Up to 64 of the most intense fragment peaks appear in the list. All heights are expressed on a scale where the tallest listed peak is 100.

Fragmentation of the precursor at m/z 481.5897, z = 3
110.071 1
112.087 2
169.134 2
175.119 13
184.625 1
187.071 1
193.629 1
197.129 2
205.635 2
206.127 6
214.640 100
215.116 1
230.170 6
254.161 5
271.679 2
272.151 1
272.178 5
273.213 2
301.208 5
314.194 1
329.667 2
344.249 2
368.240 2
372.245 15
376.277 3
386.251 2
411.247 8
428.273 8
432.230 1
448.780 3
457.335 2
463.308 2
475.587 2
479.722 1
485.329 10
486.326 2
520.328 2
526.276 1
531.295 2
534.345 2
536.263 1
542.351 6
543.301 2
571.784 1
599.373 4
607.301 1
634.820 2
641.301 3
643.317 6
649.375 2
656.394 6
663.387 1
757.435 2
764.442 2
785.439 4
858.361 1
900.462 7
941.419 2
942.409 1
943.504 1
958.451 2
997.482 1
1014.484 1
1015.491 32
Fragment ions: y1 = 175.12, y3 = 428.27, y3^2 = 214.64, y4 = 543.30, y4^2 = 272.15, y5^2 = 329.67, y9^2 = 479.72, y10^2 = 536.26, y11^2 = 571.78, b1 = 301.21, b2 = 372.25, b3 = 485.33, b4 = 542.35, b5 = 599.37, b6 = 656.39, b7 = 785.44, b8 = 900.46, b9 = 1015.49, b11^2 = 634.82, y2-NH3 = 314.19, y3-NH3 = 411.25, y3-NH3^2 = 206.13, y4-NH3 = 526.28, y5-NH3 = 641.30, b9-H2O = 997.48, a1 = 273.21, a2 = 344.25, a3 = 457.34, p-H2O^3 = 475.59, int(GE) = 187.07, int(PR) = 254.16, imm R-NH3 = 112.09, tag ion = 230.17
Possible peptides:
  [TMT6plex]-AAIGGGEDDPRR 0.99
Modifications: a TMT 6/10/11-plex tag on the N-terminus | Theoretical neutral mass: 1441.7476 Da | Precursor mass error: -0.3 ppm | Bonds covered: 10 of 11 | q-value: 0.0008 | Organism: Chlamydomonas reinhardtii | Observed mass: 1441.747 Da | Order not fixed by the main ion series: P10-R11

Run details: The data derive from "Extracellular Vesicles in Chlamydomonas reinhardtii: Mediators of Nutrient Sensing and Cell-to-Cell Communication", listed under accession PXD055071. Species of origin: Chlamydomonas reinhardtii. The sample: material: extracellular vesicles from culture medium. Protease used: trypsin. Tandem mass spectra were obtained on Orbitrap Fusion by means of HCD fragmentation.